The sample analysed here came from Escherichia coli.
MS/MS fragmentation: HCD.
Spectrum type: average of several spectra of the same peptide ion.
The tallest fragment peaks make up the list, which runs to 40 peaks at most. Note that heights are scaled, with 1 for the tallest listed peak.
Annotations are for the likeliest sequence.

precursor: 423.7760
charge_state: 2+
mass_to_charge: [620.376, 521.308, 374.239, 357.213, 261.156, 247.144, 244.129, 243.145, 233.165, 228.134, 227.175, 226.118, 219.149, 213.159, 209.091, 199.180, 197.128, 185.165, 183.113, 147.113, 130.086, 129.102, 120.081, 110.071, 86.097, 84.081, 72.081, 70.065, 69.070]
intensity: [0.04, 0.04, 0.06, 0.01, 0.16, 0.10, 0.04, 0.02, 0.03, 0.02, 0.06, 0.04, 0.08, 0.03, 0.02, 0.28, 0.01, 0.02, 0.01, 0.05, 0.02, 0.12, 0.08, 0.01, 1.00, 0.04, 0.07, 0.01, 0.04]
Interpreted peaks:
y1 +K	147.113
y2 +N	261.156
y5 +FVI	620.376
b2 +II	227.175
b3 +F	374.239
y1-H2O	129.102
y1-NH3	130.086
y2-H2O	243.145
y2-NH3	244.129
y3-NH3	357.213
a2	199.180
internal VI-CO	185.165
internal VI	213.159
internal FV-CO	219.149
internal IN	228.134
internal FV	247.144
imm. V	72.081
imm. K-NH3	84.081
imm. L/I	86.097
imm. F	120.081
Candidates, best first:
  IIFVINK - confident, 99%
Modifications: none; Formula: C42H71N9O9; Calculated mass: 845.5375 Da; Bonds covered: 4 of 6; Order not shown by the fragments: V4-I5